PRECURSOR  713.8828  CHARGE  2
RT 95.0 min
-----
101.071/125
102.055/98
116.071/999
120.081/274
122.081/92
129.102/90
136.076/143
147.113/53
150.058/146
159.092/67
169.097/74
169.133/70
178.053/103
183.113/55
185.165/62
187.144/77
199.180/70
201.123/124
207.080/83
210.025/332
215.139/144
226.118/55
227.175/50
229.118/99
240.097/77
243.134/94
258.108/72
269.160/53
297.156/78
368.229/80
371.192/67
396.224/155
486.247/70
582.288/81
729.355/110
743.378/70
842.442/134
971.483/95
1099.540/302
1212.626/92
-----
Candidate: AGPAVDAFIEQLVP
Match probability: 0.99
Formula: C66H103N15O20; Calculated mass: 1425.7504 Da; Precursor error: +0.5 ppm; Matched intensity: 64%; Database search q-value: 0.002; Protein's organism: Porites lobata; Cleavage: one end was not made by the enzyme; Order not shown by the fragments: A1-P3, D6-A7
Ion assignments:
- a2, 101.071
- immonium E, 102.055
- y1, 116.071
- immonium F, 120.081
- int. PA, 169.097
- y2, 215.139
- b3, 226.118
- int. EQ-H2O, 240.097
- int. IE, 243.134
- int. EQ, 258.108
- a4, 269.160
- b4, 297.156
- a5, 368.229
- int. IEQ, 371.192
- b5, 396.224
- b7, 582.288
- b8, 729.355
- b9, 842.442
- b10, 971.483
- b11, 1099.540
- b12, 1212.626

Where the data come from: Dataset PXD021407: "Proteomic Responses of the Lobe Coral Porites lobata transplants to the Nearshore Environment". In terms of species, the sample is from Porites lobata. Sample details: material: coral fragment; extract: host S9 post-mitochondrial protein fraction, tryptic digest. Protease used: trypsin. Spectra were acquired by HCD fragmentation; the instrument was Q Exactive.